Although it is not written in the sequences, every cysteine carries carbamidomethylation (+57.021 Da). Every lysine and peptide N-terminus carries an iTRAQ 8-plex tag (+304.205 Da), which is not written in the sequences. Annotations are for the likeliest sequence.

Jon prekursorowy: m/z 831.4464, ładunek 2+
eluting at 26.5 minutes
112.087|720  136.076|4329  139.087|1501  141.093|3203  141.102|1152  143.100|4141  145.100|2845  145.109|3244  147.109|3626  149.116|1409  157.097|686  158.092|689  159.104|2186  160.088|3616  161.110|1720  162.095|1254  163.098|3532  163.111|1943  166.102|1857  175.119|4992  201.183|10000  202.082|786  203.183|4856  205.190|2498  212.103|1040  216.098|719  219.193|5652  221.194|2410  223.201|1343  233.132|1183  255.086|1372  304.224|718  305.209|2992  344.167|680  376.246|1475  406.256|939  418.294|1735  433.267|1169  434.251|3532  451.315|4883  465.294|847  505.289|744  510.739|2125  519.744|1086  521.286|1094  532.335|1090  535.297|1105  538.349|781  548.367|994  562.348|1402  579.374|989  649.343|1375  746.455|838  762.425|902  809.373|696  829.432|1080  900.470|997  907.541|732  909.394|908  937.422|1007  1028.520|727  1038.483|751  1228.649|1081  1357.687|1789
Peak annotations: 112.087 (imm. R-NH3), 158.092 (y1-NH3), 175.119 (y1), 344.167 (y2-NH3), 406.256 (a1), 434.251 (b1), 521.286 (b2), 762.425 (b4), 829.432 (y7), 900.470 (y8), 1028.520 (y9), 1228.649 (y11)
Candidate sequences: {"ESIQAGPNSIWR": "90%"}
Modifications: only the fixed ones
Formula: C66[13C]7H116N21[15N]O22
Explained intensity: 14%
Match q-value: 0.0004
Residues the ladder does not order: G6-W11

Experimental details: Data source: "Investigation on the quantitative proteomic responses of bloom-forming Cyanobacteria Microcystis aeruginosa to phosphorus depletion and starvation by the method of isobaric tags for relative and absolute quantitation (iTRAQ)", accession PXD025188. In terms of species, the sample is from Microcystis aeruginosa. Experimental condition: strain: FACHB-905; material: cells; medium: BG-11 with varied phosphorus; time: 7 days; mixed conditions: phosphorus 5.4 mg/L (2 replicates), 0.054 mg/L (3 replicates), 0 mg/L (3 replicates); fraction: SCX fraction 5. enzyme=trypsin. Precursors were fragmented using HCD; instrument: Q Exactive HF.